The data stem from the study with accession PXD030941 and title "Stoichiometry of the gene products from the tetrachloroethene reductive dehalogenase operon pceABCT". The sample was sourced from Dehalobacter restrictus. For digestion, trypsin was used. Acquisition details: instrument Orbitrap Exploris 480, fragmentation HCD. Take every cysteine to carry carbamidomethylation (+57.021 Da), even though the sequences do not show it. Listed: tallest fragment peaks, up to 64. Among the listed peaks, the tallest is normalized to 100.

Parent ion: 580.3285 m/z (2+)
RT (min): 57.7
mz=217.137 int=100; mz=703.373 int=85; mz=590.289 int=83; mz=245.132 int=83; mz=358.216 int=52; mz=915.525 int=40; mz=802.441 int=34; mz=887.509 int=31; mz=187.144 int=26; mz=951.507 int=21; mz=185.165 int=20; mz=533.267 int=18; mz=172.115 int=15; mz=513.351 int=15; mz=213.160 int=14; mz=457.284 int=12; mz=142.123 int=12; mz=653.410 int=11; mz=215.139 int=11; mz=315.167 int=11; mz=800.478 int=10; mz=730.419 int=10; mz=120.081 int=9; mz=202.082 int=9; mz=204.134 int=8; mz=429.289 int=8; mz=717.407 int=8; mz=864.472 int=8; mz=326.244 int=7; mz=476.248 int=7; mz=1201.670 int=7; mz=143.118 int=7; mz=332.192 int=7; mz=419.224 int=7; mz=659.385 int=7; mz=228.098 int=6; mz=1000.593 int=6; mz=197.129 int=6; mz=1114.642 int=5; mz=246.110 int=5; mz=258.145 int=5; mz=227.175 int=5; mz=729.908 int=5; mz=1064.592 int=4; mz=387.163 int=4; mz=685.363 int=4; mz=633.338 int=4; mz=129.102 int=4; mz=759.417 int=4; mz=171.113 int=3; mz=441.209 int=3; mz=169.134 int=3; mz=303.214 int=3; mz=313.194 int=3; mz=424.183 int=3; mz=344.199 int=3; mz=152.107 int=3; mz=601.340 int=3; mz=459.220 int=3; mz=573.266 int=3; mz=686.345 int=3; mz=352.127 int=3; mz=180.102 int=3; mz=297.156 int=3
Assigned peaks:
y2: 204.13
y3: 332.19
y4: 419.22
y5: 476.25
y6: 533.27
y7: 590.29
y8: 703.37
y9: 802.44
y10: 915.53
b2: 245.13
b3: 358.22
b4: 457.28
y1-18: 129.10
y3-17: 315.17
y5-17: 459.22
y7-17: 573.27
y8-18: 685.36
y8-17: 686.35
a2: 217.14
a4: 429.29
internal-IG-28: 143.12
internal-IG: 171.11
internal-LV-28: 185.17
internal-GGS: 202.08
internal-LV: 213.16
internal-IL: 227.18
internal-ILV: 326.24
Interpretation: MILVIGGGSQGK [firm]
Chemical formula: C50H90N14O15S; Theoretical neutral mass: 1158.6431 Da; Share of listed intensity explained: 69%; Protein match: Adenosylcobinamide kinase (GQ588_08420, A0A857DJV7); Residues: 1-12; Taxon: Dehalobacter restrictus; Observed mass: 1158.642 Da; Order taken from the database: M1-I2, G11-K12
Apparently also in the isolation window: ITSGLSNISFGM[Oxidation]PLRK [z=3] - b2 215.14, y2 303.21, y4 513.35, y6 717.41, y7 864.47, y8 951.51, y9 1064.59